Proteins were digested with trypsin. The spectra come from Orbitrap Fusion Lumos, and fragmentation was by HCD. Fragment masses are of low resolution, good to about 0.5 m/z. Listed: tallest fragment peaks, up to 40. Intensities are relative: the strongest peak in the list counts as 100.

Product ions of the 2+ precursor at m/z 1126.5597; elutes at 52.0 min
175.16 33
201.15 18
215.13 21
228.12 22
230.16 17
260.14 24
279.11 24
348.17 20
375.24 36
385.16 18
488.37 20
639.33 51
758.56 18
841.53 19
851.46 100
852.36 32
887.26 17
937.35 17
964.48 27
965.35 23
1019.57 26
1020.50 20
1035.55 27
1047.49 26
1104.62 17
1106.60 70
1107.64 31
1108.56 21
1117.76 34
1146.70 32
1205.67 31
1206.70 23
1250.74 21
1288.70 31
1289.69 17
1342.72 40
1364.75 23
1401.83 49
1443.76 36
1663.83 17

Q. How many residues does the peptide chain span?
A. The peptide is 20 residues long.

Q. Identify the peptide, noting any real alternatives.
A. TLLTC[Carbamidomethyl]GYTHVAAIPDSVYDR
ID confidence: 0.99
Lower-ranked matches: n/a

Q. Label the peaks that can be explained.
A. y1+ (175.16), b2+ (215.13), y5+ (639.33), y7+ (851.46), y7+ 13C (852.36), y8+ (964.48), a9+ or y18++ (1019.57), y9+ (1035.55), b9+ (1047.49), y10+ (1106.60), y10+ 13C (1107.64), prec-H2O++ (1117.76), b10+ (1146.70), y11+ (1205.67), y11+ 13C (1206.70), b12+ (1288.70), b12+ 13C (1289.69), y12+ (1342.72), b13+ (1401.83), y13+ (1443.76), y15+ (1663.83)